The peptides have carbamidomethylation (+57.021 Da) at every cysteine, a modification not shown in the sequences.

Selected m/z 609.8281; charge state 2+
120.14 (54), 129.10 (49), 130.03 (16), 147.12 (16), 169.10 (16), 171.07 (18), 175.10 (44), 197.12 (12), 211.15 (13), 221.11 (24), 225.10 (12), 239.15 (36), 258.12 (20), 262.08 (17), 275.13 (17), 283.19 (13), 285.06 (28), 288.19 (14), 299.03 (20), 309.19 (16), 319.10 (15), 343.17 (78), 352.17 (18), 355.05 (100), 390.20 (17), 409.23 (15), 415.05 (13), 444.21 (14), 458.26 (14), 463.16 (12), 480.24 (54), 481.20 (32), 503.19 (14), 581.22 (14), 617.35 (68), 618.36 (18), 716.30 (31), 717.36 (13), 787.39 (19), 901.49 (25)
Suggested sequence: LGFNAVHHPAR (very strong, 99%)
Error: -0.1 ppm | Protein's organism: Escherichia coli | Neutral mass: 1217.642 Da | Order not fixed by the main ion series: L1-G2, P9-A10
Labelled peaks:
120.14 54 immonium F
129.10 49 unassigned
130.03 16 unassigned
147.12 16 unassigned
169.10 16 unassigned
171.07 18 b2
175.10 44 y1
197.12 12 unassigned
211.15 13 unassigned
221.11 24 unassigned
225.10 12 unassigned
239.15 36 unassigned
258.12 20 unassigned
262.08 17 unassigned
275.13 17 unassigned
283.19 13 unassigned
285.06 28 unassigned
288.19 14 unassigned
299.03 20 unassigned
309.19 16 y5++
319.10 15 unassigned
343.17 78 y3
352.17 18 unassigned
355.05 100 unassigned
390.20 17 unassigned
409.23 15 unassigned
415.05 13 unassigned
444.21 14 unassigned
458.26 14 unassigned
463.16 12 y4-NH3
480.24 54 y4
481.20 32 unassigned
503.19 14 b5
581.22 14 unassigned
617.35 68 y5
618.36 18 y5 iso1
716.30 31 y6
717.36 13 y6 iso1
787.39 19 y7
901.49 25 y8

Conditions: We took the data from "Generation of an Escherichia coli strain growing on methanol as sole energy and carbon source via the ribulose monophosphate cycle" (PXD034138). Organism(s): Escherichia coli. Sample details: material: cells. The digesting enzyme was trypsin. Instrument = Orbitrap Fusion Lumos. Low-resolution MS/MS; allow 0.5 m/z on fragment masses.